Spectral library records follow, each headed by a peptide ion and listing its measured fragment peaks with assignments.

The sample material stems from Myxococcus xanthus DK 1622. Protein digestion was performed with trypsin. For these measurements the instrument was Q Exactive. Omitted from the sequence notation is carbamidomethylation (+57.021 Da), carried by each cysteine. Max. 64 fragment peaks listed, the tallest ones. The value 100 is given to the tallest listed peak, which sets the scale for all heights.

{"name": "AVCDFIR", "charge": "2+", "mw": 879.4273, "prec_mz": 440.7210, "mz_array": [66.85, 70.07, 72.08, 74.06, 84.04, 84.08, 86.10, 100.08, 101.07, 102.06, 104.05, 110.07, 112.09, 116.07, 117.10, 120.08, 129.10, 133.04, 136.08, 143.12, 147.11, 158.09, 169.13, 171.11, 175.12, 183.11, 185.06, 197.13, 201.12, 207.11, 229.12, 230.06, 233.16, 235.11, 235.13, 246.16, 249.13, 249.16, 260.11, 261.12, 261.16, 263.10, 271.18, 276.06, 288.20, 331.14, 346.66, 355.67, 360.19, 383.22, 405.20, 418.25, 423.13, 435.27, 476.27, 550.30, 585.34, 591.29, 651.34, 693.30, 710.33, 809.40], "intensity_array": [4, 8, 64, 1, 3, 3, 23, 1, 2, 2, 2, 7, 2, 2, 2, 16, 3, 21, 13, 100, 2, 3, 2, 19, 24, 1, 2, 2, 4, 1, 2, 1, 2, 1, 3, 1, 4, 1, 1, 1, 1, 1, 2, 7, 5, 1, 3, 6, 2, 1, 1, 1, 6, 18, 2, 15, 2, 1, 3, 3, 51, 1], "annotation": ["", "", "imm(V)", "", "", "", "imm(L/I)", "", "", "", "", "", "imm(R-NH3)", "", "", "imm(F)", "", "imm(C(cam))", "", "a2", "", "y1-NH3", "", "b2", "y1", "", "", "", "", "", "", "", "int. FI-CO", "int. DF-CO", "", "", "", "", "int. VC", "", "int. FI", "int. DF", "y2-NH3", "int. CD", "y2", "b3", "y5-H2O++", "y5++", "", "", "y6++", "y3-NH3", "int. CDF", "y3", "", "y4", "", "", "", "y5-NH3", "y5", "y6"]}
ID confidence: 99%

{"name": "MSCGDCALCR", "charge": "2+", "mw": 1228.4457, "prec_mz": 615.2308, "mz_array": [86.10, 97.22, 101.07, 104.05, 104.86, 105.07, 110.07, 120.08, 127.05, 129.10, 130.09, 133.04, 136.08, 143.12, 146.06, 147.11, 153.19, 171.11, 175.12, 191.09, 201.07, 204.13, 213.03, 213.09, 218.06, 219.08, 220.08, 240.13, 246.18, 248.07, 280.14, 306.14, 317.22, 318.12, 333.09, 335.15, 341.22, 361.10, 369.25, 420.12, 448.23, 453.22, 484.22, 484.72, 497.19, 506.19, 519.27, 556.30, 679.30, 794.33, 795.32, 850.41, 851.35, 968.44, 1011.38, 1098.41], "intensity_array": [28, 3, 5, 70, 3, 23, 14, 6, 5, 21, 6, 59, 5, 11, 31, 16, 3, 5, 33, 34, 4, 5, 5, 6, 6, 14, 5, 4, 6, 13, 5, 4, 4, 4, 18, 32, 4, 21, 11, 4, 25, 4, 6, 22, 4, 26, 25, 6, 55, 28, 4, 4, 100, 5, 43, 36], "annotation": ["imm(L/I)", "", "", "imm(M)", "", "", "", "", "", "", "", "imm(C(cam))", "", "", "", "", "", "", "y1", "a2", "b2-H2O", "", "", "", "int. CG", "b2", "int. SC-CO", "", "", "int. SC", "", "", "", "y2-NH3", "int. CGD", "y2", "", "b3-H2O", "", "int. SCGD", "y3", "", "", "", "y8-H2O++", "y8++", "y4", "", "y5", "y6", "", "", "y7", "", "y8", "y9"]}
ID confidence: 99%

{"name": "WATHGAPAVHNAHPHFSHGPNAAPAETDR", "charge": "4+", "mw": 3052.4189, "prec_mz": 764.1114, "mz_array": [235.12, 239.11, 258.12, 283.14, 344.66, 359.17, 367.17, 391.19, 394.17, 468.23, 496.23, 514.76, 521.25, 553.25, 571.78, 578.29, 606.27, 607.29, 618.29, 624.29, 653.30, 662.32, 671.65, 674.56, 674.82, 688.33, 699.83, 700.08, 717.84, 722.00, 727.35, 735.34, 742.01, 759.36, 759.60, 760.12, 760.36, 766.03, 789.36, 789.70, 803.86, 810.72, 830.39, 834.73, 852.40, 854.06, 855.41, 891.44, 892.43, 899.09, 933.43, 944.44, 956.44, 969.45, 978.45, 1006.96, 1013.46, 1013.96, 1041.50, 1081.98, 1092.55, 1098.52, 1215.56, 1350.63], "intensity_array": [10, 12, 11, 4, 10, 4, 8, 8, 4, 8, 9, 5, 7, 8, 14, 4, 7, 14, 4, 17, 8, 9, 7, 8, 18, 100, 5, 12, 7, 7, 5, 4, 8, 25, 8, 22, 29, 16, 4, 15, 8, 14, 12, 7, 45, 16, 9, 11, 8, 9, 4, 7, 9, 5, 9, 4, 5, 7, 20, 9, 5, 25, 5, 4], "annotation": ["int. HP", "int. TH", "b2", "int. PNA", "y6++", "b3", "int. ATHG", "y3", "", "a4", "b4", "b10++", "y10++", "b5", "b11++", "", "b6-H2O", "b12++", "y12++", "b6", "y13-NH3++", "", "b19+++", "y26++++", "", "y6", "y27++++", "", "", "", "", "y14++", "b21+++", "y7", "precursor-H2O++++", "", "", "", "b23+++", "", "y15++", "y23+++", "y8", "", "y16++", "", "", "b9", "", "y26+++", "", "y9", "y18++", "b18-H2O++", "b18++", "b19++", "y19++", "y19++ isotope", "y10", "y20++", "", "y11", "y23++", "b13"]}
ID confidence: 99%